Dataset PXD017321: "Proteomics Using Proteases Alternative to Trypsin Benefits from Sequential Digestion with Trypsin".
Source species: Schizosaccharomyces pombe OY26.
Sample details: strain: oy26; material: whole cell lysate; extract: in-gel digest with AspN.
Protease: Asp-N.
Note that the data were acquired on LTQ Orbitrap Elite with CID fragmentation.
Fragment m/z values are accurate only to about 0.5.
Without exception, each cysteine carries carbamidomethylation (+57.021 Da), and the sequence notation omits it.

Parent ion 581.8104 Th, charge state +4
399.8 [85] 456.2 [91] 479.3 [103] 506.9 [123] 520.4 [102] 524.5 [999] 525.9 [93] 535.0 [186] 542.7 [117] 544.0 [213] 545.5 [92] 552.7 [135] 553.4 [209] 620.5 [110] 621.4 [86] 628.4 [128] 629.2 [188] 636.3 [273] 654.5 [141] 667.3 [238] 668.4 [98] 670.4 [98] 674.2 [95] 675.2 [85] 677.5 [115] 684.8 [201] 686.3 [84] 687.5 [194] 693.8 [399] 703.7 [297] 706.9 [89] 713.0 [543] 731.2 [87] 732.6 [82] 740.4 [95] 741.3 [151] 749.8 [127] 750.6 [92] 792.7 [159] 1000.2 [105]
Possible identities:
#1 DDVRKVLIEEGLSESTARHVA, 99%
Monoisotopic mass: 2323.2132 Da
Precursor mass error: -0.3 ppm
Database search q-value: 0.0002
Species: Schizosaccharomyces pombe
Measured neutral mass: 2323.212 Da
Residues whose order the peaks leave open: D1-L7, E9-E14, A17-R18, V20-A21
Fragment assignments:
399.8 [85] [?] 456.2 [91] [?] 479.3 [103] [?] 506.9 [123] [?] 520.4 [102] [?] 524.5 [999] [?] 525.9 [93] [?] 535.0 [186] [?] 542.7 [117] [?] 544.0 [213] [?] 545.5 [92] [?] 552.7 [135] [?] 553.4 [209] [y5+] 620.5 [110] [?] 621.4 [86] [?] 628.4 [128] [?] 629.2 [188] [?] 636.3 [273] [y6-H2O+] 654.5 [141] [y6+] 667.3 [238] [?] 668.4 [98] [?] 670.4 [98] [?] 674.2 [95] [?] 675.2 [85] [?] 677.5 [115] [?] 684.8 [201] [?] 686.3 [84] [?] 687.5 [194] [?] 693.8 [399] [y13++] 703.7 [297] [?] 706.9 [89] [?] 713.0 [543] [b19+++] 731.2 [87] [?] 732.6 [82] [?] 740.4 [95] [?] 741.3 [151] [y7+] 749.8 [127] [y14++] 750.6 [92] [?] 792.7 [159] [b14++] 1000.2 [105] [b18++]